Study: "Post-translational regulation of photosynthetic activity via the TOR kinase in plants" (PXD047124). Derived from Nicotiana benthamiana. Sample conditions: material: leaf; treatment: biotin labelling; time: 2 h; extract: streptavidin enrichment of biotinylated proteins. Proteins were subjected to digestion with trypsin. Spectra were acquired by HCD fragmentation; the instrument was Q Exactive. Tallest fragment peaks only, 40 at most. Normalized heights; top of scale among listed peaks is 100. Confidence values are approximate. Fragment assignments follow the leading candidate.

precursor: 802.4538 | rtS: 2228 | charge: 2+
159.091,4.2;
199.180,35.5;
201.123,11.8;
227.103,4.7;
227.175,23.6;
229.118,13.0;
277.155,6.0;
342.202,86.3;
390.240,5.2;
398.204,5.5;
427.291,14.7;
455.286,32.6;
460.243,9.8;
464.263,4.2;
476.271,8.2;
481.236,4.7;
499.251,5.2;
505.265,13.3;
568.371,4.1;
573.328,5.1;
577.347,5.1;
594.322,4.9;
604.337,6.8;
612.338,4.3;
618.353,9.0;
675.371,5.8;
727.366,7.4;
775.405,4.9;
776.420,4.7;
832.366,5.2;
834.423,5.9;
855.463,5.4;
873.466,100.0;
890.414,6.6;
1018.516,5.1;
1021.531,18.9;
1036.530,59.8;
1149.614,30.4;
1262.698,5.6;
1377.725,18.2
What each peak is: 199.18 a2+; 201.12 int(ID-CO); 227.18 b2+; 229.12 int(ID); 277.16 int(LY); 342.20 b3+; 390.24 int(ILY); 398.20 int(PTAQ); 427.29 a4+; 455.29 b4+; 476.27 y4+; 499.25 int(PTAQT); 505.27 int(DILY); 568.37 b5+; 612.34 int(PTAQTI); 675.37 y6+; 776.42 y7+; 855.46 y8-H2O+; 873.47 y8+; 1018.52 y9-H2O+; 1036.53 y9+; 1149.61 y10+; 1262.70 y11+; 1377.73 y12+
ID: LIDILYPTAQTIDK
ID confidence: 0.99
Theoretical neutral mass: 1602.8869 Da
Error: +3.8 ppm
Explained intensity: 82%
Bond coverage: 8 of 13
Neutral mass: 1602.893 Da
Order not fixed by the main ion series: A9-Q10, T11-K14